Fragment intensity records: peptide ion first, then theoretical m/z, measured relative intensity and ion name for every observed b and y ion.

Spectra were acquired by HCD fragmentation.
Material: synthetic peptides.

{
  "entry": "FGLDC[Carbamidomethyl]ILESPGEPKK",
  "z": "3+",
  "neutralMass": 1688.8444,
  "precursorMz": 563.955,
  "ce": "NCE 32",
  "msms": [[147.113, 312, "y1"], [205.097, 237, "b2"], [275.208, 54, "y2"], [318.181, 117, "b3"], [328.192, 624, "y6++"], [371.708, 271, "y7++"], [372.261, 565, "y3"], [433.208, 190, "b4"], [593.239, 278, "b5"], [629.329, 127, "y11++"], [655.377, 999, "y6"], [686.842, 186, "y12++"], [706.323, 433, "b6"], [742.409, 710, "y7"], [771.895, 328, "y14++"], [819.407, 148, "b7"], [871.452, 527, "y8"], [948.450, 141, "b8"], [984.536, 254, "y9"]]
}

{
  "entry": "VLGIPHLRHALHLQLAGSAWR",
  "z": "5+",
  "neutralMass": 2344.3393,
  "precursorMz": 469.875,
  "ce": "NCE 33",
  "msms": [[175.119, 316, "y1"], [213.160, 248, "b2"], [270.181, 136, "b3"], [296.192, 63, "b8+++"], [361.198, 368, "y2"], [432.235, 294, "y3"], [519.267, 219, "y4"], [569.809, 655, "y10++"], [576.289, 999, "y5"], [622.683, 103, "y16+++"], [626.352, 290, "y11++"], [647.326, 508, "y6"], [655.034, 499, "y17+++"], [672.904, 84, "b12++"], [760.410, 242, "y7"], [888.469, 99, "y8"], [1001.553, 74, "y9"], [1138.612, 52, "y10"]]
}

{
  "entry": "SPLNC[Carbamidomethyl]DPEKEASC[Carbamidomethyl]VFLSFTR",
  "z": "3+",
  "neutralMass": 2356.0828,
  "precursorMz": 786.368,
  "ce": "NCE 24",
  "msms": [[175.119, 112, "y1"], [185.092, 155, "b2"], [276.167, 64, "y2"], [298.176, 170, "b3"], [385.713, 41, "y6++"], [412.219, 139, "b4"], [423.235, 145, "y3"], [510.267, 545, "y4"], [515.263, 83, "y8++"], [558.779, 60, "y9++"], [572.250, 87, "b5"], [585.758, 177, "b10++"], [621.277, 215, "b11++"], [623.351, 466, "y5"], [664.793, 169, "b12++"], [687.277, 421, "b6"], [722.866, 60, "y12++"], [744.808, 163, "b13++"], [770.420, 999, "y6"], [784.329, 35, "b7"], [794.343, 360, "b14++"], [835.914, 544, "y14++"], [867.877, 139, "b15++"], [869.488, 333, "y7"], [893.427, 159, "y15++"], [913.372, 124, "b8"], [924.419, 117, "b16++"], [967.935, 40, "b17++"], [973.443, 228, "y16++"], [1029.519, 249, "y8"], [1030.464, 393, "y17++"], [1041.467, 50, "b9"], [1041.469, 50, "b18++"], [1087.006, 215, "y18++"], [1116.551, 316, "y9"], [1170.510, 42, "b10"], [1187.588, 111, "y10"], [1241.547, 64, "b11"], [1316.630, 65, "y11"], [1328.579, 45, "b12"], [1488.609, 16, "b13"], [1587.678, 18, "b14"]]
}

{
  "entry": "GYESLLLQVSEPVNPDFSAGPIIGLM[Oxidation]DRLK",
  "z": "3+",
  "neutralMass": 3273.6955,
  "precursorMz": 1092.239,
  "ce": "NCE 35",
  "msms": [[147.113, 47, "y1"], [221.092, 999, "b2"], [260.197, 44, "y2"], [350.135, 473, "b3"], [416.298, 794, "y3"], [437.167, 484, "b4"], [481.279, 77, "y8++"], [531.325, 111, "y4"], [550.251, 507, "b5"], [586.347, 72, "y10++"], [614.858, 87, "y11++"], [663.335, 544, "b6"], [678.360, 180, "y5"], [767.427, 189, "y14++"], [776.419, 220, "b7"], [791.444, 106, "y6"], [848.466, 905, "y7"], [873.466, 460, "y16++"], [904.477, 68, "b8"], [930.488, 253, "y17++"], [961.550, 387, "y8"], [1003.546, 127, "b9"], [1028.548, 457, "y19++"], [1093.070, 194, "y20++"], [1136.586, 153, "y21++"], [1171.687, 296, "y10"], [1186.120, 79, "y22++"], [1228.708, 491, "y11"], [1299.745, 205, "y12"], [1306.691, 53, "y24++"], [1386.777, 341, "y13"], [1533.846, 232, "y14"], [1745.925, 410, "y16"], [1859.968, 54, "y17"]]
}

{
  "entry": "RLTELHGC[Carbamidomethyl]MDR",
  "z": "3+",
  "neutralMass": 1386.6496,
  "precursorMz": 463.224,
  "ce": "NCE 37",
  "msms": [[175.119, 428, "y1"], [186.124, 5, "b3++"], [270.192, 24, "b2"], [290.146, 34, "y2"], [291.112, 5, "y4++"], [371.240, 90, "b3"], [375.716, 69, "b6++"], [388.152, 235, "y6++"], [404.227, 57, "b7++"], [421.186, 80, "y3"], [444.694, 13, "y7++"], [484.243, 61, "b8++"], [500.283, 999, "b4"], [549.763, 4, "b9++"], [559.740, 10, "y9++"], [581.217, 154, "y4"], [607.276, 13, "b10++"], [613.367, 499, "b5"], [616.282, 9, "y10++"], [638.238, 959, "y5"], [750.426, 27, "b6"], [775.297, 130, "y6"], [807.447, 9, "b7"], [888.381, 13, "y7"], [1118.472, 6, "y9"]]
}

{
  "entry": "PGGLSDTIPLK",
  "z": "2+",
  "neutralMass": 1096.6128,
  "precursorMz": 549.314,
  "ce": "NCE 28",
  "msms": [[147.113, 354, "y1"], [155.081, 345, "b2"], [212.103, 197, "b3"], [260.197, 98, "y2"], [325.187, 279, "b4"], [357.250, 999, "y3"], [412.219, 93, "b5"], [527.246, 192, "b6"], [571.381, 135, "y5"], [628.294, 118, "b7"], [686.408, 148, "y6"], [741.378, 225, "b8"], [773.440, 437, "y7"], [943.546, 184, "y9"], [951.515, 55, "b10"], [1000.567, 474, "y10"]]
}

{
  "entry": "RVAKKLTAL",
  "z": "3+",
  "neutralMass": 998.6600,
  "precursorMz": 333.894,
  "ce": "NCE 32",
  "msms": [[132.102, 999, "y1"], [203.139, 105, "y2"], [256.177, 247, "b2"], [292.206, 323, "b5++"], [327.214, 287, "b3"], [348.748, 229, "b6++"], [399.271, 173, "b7++"], [417.271, 25, "y4"], [434.790, 233, "b8++"], [455.309, 530, "b4"], [545.366, 40, "y5"], [583.404, 400, "b5"], [696.488, 102, "b6"]]
}

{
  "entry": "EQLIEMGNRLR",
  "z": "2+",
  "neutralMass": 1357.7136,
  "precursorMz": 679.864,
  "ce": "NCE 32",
  "msms": [[175.119, 671, "y1"], [258.108, 999, "b2"], [288.203, 160, "y2"], [371.193, 618, "b3"], [373.708, 596, "y6++"], [438.229, 40, "y7++"], [444.304, 30, "y3"], [494.771, 169, "y8++"], [551.313, 303, "y9++"], [558.347, 30, "y4"], [613.319, 53, "b5"], [615.343, 994, "y10++"], [746.409, 283, "y6"], [875.452, 387, "y7"], [988.536, 236, "y8"], [1071.525, 184, "b9"], [1101.620, 171, "y9"], [1184.609, 193, "b10"]]
}

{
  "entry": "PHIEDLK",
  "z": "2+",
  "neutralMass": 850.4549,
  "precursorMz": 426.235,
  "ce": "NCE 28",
  "msms": [[147.113, 233, "y1"], [235.119, 634, "b2"], [260.197, 999, "y2"], [296.640, 9, "b5++"], [348.203, 76, "b3"], [375.224, 39, "y3"], [377.708, 483, "y6++"], [477.246, 57, "b4"], [504.266, 91, "y4"], [592.273, 669, "b5"], [617.350, 407, "y5"], [705.357, 52, "b6"], [754.409, 205, "y6"]]
}